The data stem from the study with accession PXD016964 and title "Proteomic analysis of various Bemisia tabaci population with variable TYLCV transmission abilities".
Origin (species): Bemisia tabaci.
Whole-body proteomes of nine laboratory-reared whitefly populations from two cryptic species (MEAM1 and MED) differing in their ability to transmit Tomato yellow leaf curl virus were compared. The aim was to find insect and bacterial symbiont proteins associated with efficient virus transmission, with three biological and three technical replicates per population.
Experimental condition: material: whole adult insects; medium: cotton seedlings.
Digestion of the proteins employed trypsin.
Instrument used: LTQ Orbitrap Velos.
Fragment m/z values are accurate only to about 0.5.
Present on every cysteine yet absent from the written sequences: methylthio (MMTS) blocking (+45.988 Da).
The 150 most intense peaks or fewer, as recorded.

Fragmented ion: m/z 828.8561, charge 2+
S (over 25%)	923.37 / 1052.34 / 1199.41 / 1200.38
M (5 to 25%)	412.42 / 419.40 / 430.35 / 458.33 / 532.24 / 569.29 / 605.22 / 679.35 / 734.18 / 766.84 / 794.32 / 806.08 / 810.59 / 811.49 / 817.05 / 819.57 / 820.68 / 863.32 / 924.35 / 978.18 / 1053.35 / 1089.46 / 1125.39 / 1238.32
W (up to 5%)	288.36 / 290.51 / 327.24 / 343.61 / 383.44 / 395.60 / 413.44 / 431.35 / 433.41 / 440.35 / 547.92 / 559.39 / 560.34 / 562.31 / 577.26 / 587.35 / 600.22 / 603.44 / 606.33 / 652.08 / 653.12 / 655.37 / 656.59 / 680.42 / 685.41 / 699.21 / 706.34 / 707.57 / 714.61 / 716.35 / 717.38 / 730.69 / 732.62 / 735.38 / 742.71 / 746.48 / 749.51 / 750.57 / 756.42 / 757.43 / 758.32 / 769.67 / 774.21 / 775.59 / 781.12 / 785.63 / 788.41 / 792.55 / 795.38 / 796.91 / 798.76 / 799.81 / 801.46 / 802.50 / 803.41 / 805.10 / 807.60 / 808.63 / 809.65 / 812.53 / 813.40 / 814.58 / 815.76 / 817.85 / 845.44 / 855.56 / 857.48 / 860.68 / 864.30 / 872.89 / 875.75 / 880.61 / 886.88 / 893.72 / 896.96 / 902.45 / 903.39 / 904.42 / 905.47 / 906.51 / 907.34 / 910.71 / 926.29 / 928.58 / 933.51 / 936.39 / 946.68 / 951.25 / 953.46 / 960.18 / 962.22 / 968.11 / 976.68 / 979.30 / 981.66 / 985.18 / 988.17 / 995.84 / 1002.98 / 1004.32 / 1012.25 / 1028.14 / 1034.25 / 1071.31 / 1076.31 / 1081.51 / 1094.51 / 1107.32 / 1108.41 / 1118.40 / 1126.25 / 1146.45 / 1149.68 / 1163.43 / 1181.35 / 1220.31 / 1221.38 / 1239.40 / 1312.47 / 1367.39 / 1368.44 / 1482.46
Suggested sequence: GDDGIFEEDFIEDR
P(correct): 99%
Cleavages seen: 10 of 13; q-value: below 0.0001; Protein's organism: Bemisia tabaci; Precursor neutral mass: 1655.698 Da; Stretches of unproven order: G1-G4
Annotated peaks: y3 (419.40), b5 (458.33), y4 (532.24), a6 (577.26), b6-H2O (587.35), b6 (605.22), b6 13C (606.33), y5 (679.35), y5 13C (680.42), b7-H2O (716.35), b7-H2O 13C (717.38), b7 (734.18), b7 13C (735.38), y6 (794.32), y6 13C (795.38), prec-H2O^2 (819.57), b8 (863.32), b8 13C (864.30), y7-H2O (905.47), y7 (923.37), y7 13C (924.35), b9 (978.18), b9 13C (979.30), y8 (1052.34), y8 13C (1053.35), b10-H2O (1107.32), b10 (1125.39), b10 13C (1126.25), y9 (1199.41), y9 13C (1200.38), b11 (1238.32), b11 13C (1239.40), y10 (1312.47), b12 (1367.39), b12 13C (1368.44), b13 (1482.46)